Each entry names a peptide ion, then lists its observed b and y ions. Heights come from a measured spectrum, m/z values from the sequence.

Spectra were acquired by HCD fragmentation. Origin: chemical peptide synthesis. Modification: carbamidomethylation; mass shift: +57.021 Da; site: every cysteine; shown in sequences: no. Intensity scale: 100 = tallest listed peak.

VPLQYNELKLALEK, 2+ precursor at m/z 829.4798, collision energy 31
147.113 7 y1
197.128 19 b2
276.155 12 y2
310.213 7 b3
389.239 12 y3
438.271 14 b4
460.277 12 y4
573.361 12 y5
601.334 5 b5
635.364 2 b11(2+)
674.877 12 y11(2+)
701.456 7 y6
715.377 2 b6
731.419 12 y12(2+)
756.427 5 b13(2+)
779.946 100 y13(2+)
814.540 7 y7
844.420 7 b7
943.582 5 y8
957.504 7 b8
1057.625 16 y9
1085.599 5 b9
1198.683 5 b10
1220.688 26 y10
1269.720 5 b11
1348.747 14 y11
1382.804 5 b12
1461.831 14 y12

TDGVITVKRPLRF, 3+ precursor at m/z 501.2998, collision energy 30
217.082 19 b2
274.103 12 b3
373.172 3 b4
408.764 1 y6(2+)
458.298 2 y7(2+)
508.822 19 y8(2+)
532.324 1 y4
565.364 69 y9(2+)
614.898 11 y10(2+)
643.409 100 y11(2+)
700.922 35 y12(2+)

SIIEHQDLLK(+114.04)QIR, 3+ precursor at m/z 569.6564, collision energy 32
175.119 27 y1
201.123 45 b2
288.203 16 y2
314.207 3 b3
329.703 10 y4(2+)
386.245 9 y5(2+)
412.201 3 b7(2+)
416.262 51 y3
442.787 3 y6(2+)
564.330 4 y8(2+)
580.309 6 b5
632.860 92 y9(2+)
658.399 82 y4
697.381 31 y10(2+)
708.367 10 b6
753.923 100 y11(2+)
771.484 46 y5
823.394 36 b7
884.568 19 y6
936.479 26 b8
999.595 34 y7
1049.563 8 b9
1127.653 36 y8
1264.712 5 y9

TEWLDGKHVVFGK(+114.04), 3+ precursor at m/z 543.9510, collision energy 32
231.098 100 b2
261.156 54 y1
318.177 29 y2
417.177 23 b3
464.772 9 y7(2+)
465.246 20 y3
484.235 7 b8(2+)
530.261 3 b4
533.769 7 b9(2+)
550.796 13 y9(2+)
564.314 7 y4
583.304 9 b10(2+)
607.338 10 y10(2+)
685.349 5 b12(2+)
700.378 25 y11(2+)
764.899 4 y12(2+)
830.404 3 b7
928.536 9 y7
1066.532 8 b9
1100.585 9 y9
1165.600 5 b10

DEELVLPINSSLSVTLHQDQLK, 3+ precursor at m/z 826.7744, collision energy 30
147.113 5 y1
245.077 36 b2
374.119 60 b3
388.255 3 y3
487.203 40 b4
503.282 5 y4
586.272 17 b5
631.341 7 y5
699.356 6 b6
728.394 3 y13(2+)
768.400 15 y6
785.415 17 y14(2+)
841.957 2 y15(2+)
881.484 12 y7
890.484 100 y16(2+)
947.026 62 y17(2+)
982.532 14 y8
996.560 15 y18(2+)
1053.102 5 y19(2+)
1081.600 7 y9
1168.632 14 y10
1281.716 6 y11
1368.748 5 y12
1779.960 2 y16

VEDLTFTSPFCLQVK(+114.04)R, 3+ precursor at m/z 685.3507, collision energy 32
175.119 25 y1
229.118 51 b2
344.145 61 b3
417.257 41 y2
457.229 5 b4
516.325 43 y3
558.277 7 b5
581.313 90 y8(2+)
624.830 29 y9(2+)
644.384 62 y4
675.353 7 y10(2+)
748.888 8 y11(2+)
757.468 52 y5
917.499 60 y6
1064.567 22 y7
1161.620 100 y8
1248.652 31 y9
1349.699 19 y10
1496.768 8 y11

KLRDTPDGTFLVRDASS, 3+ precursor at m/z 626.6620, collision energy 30
106.050 29 y1
193.082 26 y2
257.161 2 b4(2+)
307.685 4 b5(2+)
356.211 5 b6(2+)
374.203 5 y7(2+)
398.287 2 b3
413.725 27 b7(2+)
442.235 16 b8(2+)
447.738 5 y8(2+)
492.759 41 b9(2+)
513.314 14 b4
535.247 33 y5
566.293 25 b10(2+)
614.362 15 b5
622.835 12 b11(2+)
632.812 2 y12(2+)
634.315 100 y6
672.370 2 b12(2+)
683.336 3 y13(2+)
747.400 89 y7
750.420 4 b13(2+)
807.934 7 b14(2+)
818.900 1 y15(2+)
826.442 16 b7
843.452 10 b15(2+)
875.442 4 y16(2+)
883.463 14 b8
886.968 5 b16(2+)
894.468 47 y8
984.511 11 b9
995.516 5 y9
1052.537 8 y10
1131.579 5 b10
1167.564 3 y11

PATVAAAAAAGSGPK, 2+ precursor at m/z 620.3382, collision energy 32
169.097 59 b2
270.145 66 b3
301.187 7 y3
369.213 19 b4
440.250 20 b5
445.241 14 y5
511.287 9 b6
516.278 16 y6
587.315 24 y7
658.352 41 y8
729.389 54 y9
800.426 85 y10
871.463 100 y11
970.532 24 y12
1071.579 34 y13
1142.616 11 y14